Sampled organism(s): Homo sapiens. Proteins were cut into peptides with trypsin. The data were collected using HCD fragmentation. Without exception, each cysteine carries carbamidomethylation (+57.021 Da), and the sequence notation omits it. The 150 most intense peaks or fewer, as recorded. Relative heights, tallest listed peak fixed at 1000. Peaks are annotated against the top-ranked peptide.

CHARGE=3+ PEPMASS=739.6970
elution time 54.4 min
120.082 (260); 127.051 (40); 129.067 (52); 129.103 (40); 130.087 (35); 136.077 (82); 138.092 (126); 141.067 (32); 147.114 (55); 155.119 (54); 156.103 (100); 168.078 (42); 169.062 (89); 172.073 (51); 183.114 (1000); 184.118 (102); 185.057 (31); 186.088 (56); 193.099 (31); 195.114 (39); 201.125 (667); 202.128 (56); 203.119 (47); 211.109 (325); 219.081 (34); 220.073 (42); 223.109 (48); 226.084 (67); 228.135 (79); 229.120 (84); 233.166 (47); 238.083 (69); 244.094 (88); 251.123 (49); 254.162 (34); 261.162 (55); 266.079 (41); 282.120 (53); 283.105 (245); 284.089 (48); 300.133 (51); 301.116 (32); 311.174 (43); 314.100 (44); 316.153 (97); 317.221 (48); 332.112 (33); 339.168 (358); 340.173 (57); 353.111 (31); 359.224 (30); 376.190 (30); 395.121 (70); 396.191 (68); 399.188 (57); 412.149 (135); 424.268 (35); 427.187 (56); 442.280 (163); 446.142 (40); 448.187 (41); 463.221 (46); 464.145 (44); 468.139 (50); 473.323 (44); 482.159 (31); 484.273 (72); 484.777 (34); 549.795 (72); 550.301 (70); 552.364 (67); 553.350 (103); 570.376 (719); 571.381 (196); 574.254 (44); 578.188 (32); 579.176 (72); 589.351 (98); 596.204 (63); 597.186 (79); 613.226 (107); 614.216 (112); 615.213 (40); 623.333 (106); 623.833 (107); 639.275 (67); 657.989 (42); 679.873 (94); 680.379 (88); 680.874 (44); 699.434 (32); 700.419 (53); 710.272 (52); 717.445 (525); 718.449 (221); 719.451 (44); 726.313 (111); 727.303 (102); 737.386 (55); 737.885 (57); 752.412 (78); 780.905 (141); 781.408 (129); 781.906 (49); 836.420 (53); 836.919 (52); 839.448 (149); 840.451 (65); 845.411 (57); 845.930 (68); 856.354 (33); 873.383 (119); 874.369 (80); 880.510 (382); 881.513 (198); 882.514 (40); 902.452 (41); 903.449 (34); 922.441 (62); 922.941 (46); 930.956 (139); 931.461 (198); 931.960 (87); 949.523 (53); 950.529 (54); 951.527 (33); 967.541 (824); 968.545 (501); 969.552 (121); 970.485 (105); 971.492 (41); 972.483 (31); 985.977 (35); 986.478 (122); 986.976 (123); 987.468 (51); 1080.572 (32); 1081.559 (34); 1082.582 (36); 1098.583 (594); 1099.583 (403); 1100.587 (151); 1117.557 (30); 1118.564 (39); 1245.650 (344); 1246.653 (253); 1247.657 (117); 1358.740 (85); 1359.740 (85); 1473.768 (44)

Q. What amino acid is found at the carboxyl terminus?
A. Lysine, symbol K.

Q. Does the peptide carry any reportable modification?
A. No modifications to list.

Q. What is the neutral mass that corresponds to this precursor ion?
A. It comes to 2216.069 Da, via (m/z − 1.00728) × 3.

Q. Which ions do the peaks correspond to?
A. {"147.114": "y1", "317.221": "y3", "473.323": "y4", "570.376": "y5", "717.445": "y6", "359.224": "y6++", "880.510": "y7", "967.541": "y8", "484.273": "y8++", "1098.583": "y9", "549.795": "y9++", "1245.650": "y10", "623.333": "y10++", "1358.740": "y11", "679.873": "y11++", "1473.768": "y12", "737.386": "y12++", "780.905": "y13++", "902.452": "y15++", "930.956": "y16++", "229.120": "b2", "129.103": "y1-H2O", "130.087": "y1-NH3", "553.350": "y5-NH3", "700.419": "y6-NH3", "949.523": "y8-H2O", "1080.572": "y9-H2O", "1081.559": "y9-NH3", "836.420": "y14-H2O++", "922.441": "y16-NH3++", "985.977": "y17-H2O++", "986.478": "y17-NH3++", "211.109": "b2-H2O", "339.168": "b3-H2O", "396.191": "b4-H2O", "639.275": "b6-H2O", "726.313": "b7-H2O", "201.125": "a2", "172.073": "internal-GN", "186.088": "internal-QG", "219.081": "internal-MS", "226.084": "internal-NE-H2O", "228.135": "internal-VQ", "233.166": "internal-LF-CO", "244.094": "internal-NE", "254.162": "internal-PR", "261.162": "internal-LF", "283.105": "internal-GNE-H2O", "300.133": "internal-QGN", "301.116": "internal-GNE", "314.100": "internal-ESD-H2O", "316.153": "internal-SDL", "332.112": "internal-ESD", "376.190": "internal-DLF", "424.268": "internal-PRGL", "463.221": "internal-SDLF", "120.082": "imm(F)", "136.077": "imm(Y)", "202.128": "a2 13C", "340.173": "b3-H2O 13C", "484.777": "y8++ 13C", "550.301": "y9++ 13C", "571.381": "y5 13C", "623.833": "y10++ 13C", "680.379": "y11++ 13C", "718.449": "y6 13C", "719.451": "y6 13C2", "737.885": "y12++ 13C", "781.408": "y13++ 13C", "781.906": "y13++ 13C2", "836.919": "y14-H2O++ 13C", "881.513": "y7 13C", "882.514": "y7 13C2", "922.941": "y16-NH3++ 13C", "931.461": "y16++ 13C", "931.960": "y16++ 13C2", "950.529": "y8-H2O 13C", "951.527": "y8-H2O 13C2", "968.545": "y8 13C", "969.552": "y8 13C2", "986.976": "y17-NH3++ 13C", "1099.583": "y9 13C", "1100.587": "y9 13C2", "1246.653": "y10 13C", "1247.657": "y10 13C2", "1359.740": "y11 13C"}

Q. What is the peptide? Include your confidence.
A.
  EVQGNESDLFMSYFPRGLK: 0.99

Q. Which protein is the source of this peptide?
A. Macrophage-capping protein (CAPG, P40121), residues 97 to 115.

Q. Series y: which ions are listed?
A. y1, y3, y4, y5, y6, y7, y8, y9, y10, y11, y12, y13, y15 and y16.